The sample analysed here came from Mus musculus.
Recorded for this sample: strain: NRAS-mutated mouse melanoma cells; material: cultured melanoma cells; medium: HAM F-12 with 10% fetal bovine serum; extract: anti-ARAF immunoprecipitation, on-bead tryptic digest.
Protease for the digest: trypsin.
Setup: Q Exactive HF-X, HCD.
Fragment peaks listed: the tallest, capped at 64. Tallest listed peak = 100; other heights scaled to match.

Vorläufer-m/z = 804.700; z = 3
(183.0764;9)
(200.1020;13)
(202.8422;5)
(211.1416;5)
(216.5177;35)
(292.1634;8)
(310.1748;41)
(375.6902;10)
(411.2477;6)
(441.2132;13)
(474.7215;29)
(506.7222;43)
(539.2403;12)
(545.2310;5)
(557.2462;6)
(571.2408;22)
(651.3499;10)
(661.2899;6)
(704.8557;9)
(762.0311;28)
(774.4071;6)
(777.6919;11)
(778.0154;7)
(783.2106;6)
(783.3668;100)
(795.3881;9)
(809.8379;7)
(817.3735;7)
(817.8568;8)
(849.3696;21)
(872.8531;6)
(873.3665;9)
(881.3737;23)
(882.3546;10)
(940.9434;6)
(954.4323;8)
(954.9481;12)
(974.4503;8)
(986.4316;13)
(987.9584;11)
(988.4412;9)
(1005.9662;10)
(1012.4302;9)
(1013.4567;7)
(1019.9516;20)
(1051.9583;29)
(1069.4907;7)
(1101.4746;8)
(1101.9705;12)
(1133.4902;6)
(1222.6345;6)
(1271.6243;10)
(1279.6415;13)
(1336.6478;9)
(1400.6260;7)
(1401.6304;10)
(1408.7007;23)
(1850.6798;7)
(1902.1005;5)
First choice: RRGHNEM[Oxidation]DEPM[Oxidation]FTQPLMYK 90%
Modified residues: oxidation on M7 and oxidation on M11 | Calculated monoisotopic mass: 2411.0821 Da | Cleavages seen: 7 of 18 | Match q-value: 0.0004 | Source protein: 2-oxoglutarate dehydrogenase-like, mitochondrial (Ogdhl, E9Q7L0) | Protein positions: 516-534 | Species: Mus musculus | Measured neutral mass: 2411.078 Da | Residues the ladder does not order: R1-E6, M7-D8, P10-Q14, P15-L16
Assigned peaks: 310.1748 -> y2 | 441.2132 -> y3 | 651.3499 -> y5 | 1271.6243 -> y10 | 375.6902 -> b6++ | 1012.4302 -> b8 | 506.7222 -> b8++ | 571.2408 -> b9++ | 881.3737 -> b14++ | 986.4316 -> b16++ | 1051.9583 -> b17++ | 1133.4902 -> b18++ | 292.1634 -> y2-H2O | 1336.6478 -> y11-CH4SO | 872.8531 -> b14-NH3++ | 783.3668 -> precursor-CH4SO+++